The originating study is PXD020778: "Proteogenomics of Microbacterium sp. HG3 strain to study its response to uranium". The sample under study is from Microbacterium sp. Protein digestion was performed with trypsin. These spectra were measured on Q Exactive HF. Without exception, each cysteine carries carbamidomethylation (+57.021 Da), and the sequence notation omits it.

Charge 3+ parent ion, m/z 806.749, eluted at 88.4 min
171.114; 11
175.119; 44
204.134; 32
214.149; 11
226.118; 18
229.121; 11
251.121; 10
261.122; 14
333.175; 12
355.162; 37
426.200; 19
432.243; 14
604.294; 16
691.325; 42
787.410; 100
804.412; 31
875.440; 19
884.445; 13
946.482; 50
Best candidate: M[+15.9949]VGRVEVPQEAFIAALSGDVEGK (90%)
Calculated mass: 2417.2261 Da
Bond coverage: 9 of 22
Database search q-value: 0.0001
From protein: Elongation factor 4 (lepA, A0AAJ5VDQ4)
Protein positions: 592-614
Neutral mass: 2417.225 Da
Residues the ladder does not order: M1-V7, P8-I13, G18-D19, G22-K23
Labelled peaks: 787.410 = b7; 946.482 = y10; 691.325 = y7; 355.162 = int. PQE; 204.134 = y2; 804.412 = y8; 875.440 = y9; 426.200 = int. PQEA; 226.118 = int. PQ; 604.294 = y6; 432.243 = y4; 333.175 = y3